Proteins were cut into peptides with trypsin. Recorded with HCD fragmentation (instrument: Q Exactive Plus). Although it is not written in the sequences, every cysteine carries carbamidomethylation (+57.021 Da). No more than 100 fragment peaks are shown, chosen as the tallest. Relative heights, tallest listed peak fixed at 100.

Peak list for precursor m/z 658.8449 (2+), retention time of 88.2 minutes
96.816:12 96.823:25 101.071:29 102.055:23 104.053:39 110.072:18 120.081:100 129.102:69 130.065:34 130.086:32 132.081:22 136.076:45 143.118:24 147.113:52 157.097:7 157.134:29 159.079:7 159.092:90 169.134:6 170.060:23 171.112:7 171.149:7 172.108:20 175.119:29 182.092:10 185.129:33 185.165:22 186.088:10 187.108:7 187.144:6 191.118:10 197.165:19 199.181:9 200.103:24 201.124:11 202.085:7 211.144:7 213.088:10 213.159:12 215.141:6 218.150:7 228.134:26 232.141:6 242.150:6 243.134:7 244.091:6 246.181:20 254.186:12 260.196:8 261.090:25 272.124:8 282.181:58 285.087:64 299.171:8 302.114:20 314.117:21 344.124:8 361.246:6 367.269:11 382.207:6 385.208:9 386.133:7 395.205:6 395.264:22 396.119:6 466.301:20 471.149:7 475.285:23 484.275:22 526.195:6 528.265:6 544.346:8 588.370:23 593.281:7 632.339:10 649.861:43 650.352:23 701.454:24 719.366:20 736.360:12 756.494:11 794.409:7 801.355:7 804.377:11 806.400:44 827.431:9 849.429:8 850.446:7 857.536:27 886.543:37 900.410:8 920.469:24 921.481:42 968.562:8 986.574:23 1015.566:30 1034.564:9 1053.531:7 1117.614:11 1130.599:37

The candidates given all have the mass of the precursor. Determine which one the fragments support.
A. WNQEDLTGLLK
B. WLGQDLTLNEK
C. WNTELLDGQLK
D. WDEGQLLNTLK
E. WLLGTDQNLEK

Pick D, WDEGQLLNTLK. Count the b and y ions that match: 3 for A, 2 for B, 3 for C, 10 for D and 2 for E.

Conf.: secure
Assigned peaks:
immonium W	159.092
y1-H2O+	129.102
y1+	147.113
y10+	1130.599
y8+	886.543
y1-NH3+	130.086
y9+	1015.566
immonium Q	101.071
y6+	701.454
y4+	475.285
y5+	588.370
immonium E	102.055
b2+	302.114
y2+	260.196
y3+	361.246